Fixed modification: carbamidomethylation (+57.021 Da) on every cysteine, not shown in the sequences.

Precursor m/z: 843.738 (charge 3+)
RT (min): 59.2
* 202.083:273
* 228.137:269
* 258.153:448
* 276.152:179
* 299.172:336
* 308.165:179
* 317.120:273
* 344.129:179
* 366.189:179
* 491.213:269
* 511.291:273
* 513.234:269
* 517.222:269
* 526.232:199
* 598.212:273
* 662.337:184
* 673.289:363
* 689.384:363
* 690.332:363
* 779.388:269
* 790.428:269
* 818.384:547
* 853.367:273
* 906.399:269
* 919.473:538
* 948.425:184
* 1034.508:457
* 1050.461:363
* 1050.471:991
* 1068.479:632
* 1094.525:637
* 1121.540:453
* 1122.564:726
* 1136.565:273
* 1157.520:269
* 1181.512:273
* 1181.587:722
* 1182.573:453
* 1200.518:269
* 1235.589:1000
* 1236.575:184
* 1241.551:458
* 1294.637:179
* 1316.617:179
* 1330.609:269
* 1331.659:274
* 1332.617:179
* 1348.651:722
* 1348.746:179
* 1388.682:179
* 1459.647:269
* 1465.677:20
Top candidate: KGENNFQYSILNSDETSNVLEK
How sure: secure, 99%
Next best: none
PTMs: none | Formula: C108H169N29O41 | Explained intensity: 37% | Protein: Collagen alpha-1(XII) chain (LOC110498058, A0A8C7NZF2) | Precursor neutral mass: 2528.192 Da | Order not shown by the fragments: K1-F6, Y8-S9, S17-L20, E21-K22
What each peak is: y2 at 276.15, b5-NH3 at 526.23, b6-NH3 at 673.29, y6 at 689.38, b6 at 690.33, y7 at 790.43, b7 at 818.38, y8 at 919.47, y9 at 1034.51, b9-H2O at 1050.46, b9 at 1068.48, y10 at 1121.54, y11 at 1235.59, b11 at 1294.64, y12 at 1348.65

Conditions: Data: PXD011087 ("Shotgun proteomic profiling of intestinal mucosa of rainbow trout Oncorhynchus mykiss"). The sample was taken from Oncorhynchus mykiss. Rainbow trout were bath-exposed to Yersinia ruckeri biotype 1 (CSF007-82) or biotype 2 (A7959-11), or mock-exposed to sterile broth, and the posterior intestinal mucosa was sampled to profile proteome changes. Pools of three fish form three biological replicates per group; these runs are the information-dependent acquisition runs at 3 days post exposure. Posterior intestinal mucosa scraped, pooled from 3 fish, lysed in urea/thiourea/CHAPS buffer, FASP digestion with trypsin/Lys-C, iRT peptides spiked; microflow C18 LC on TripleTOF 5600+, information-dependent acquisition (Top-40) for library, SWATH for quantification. Experimental condition: material: posterior intestinal mucosa; treatment: mock exposure (sterile tryptic soya broth); time: 3 days post exposure; extract: FASP tryptic digest. The protease used was trypsin. Measurements were performed with TripleTOF 5600 as the instrument.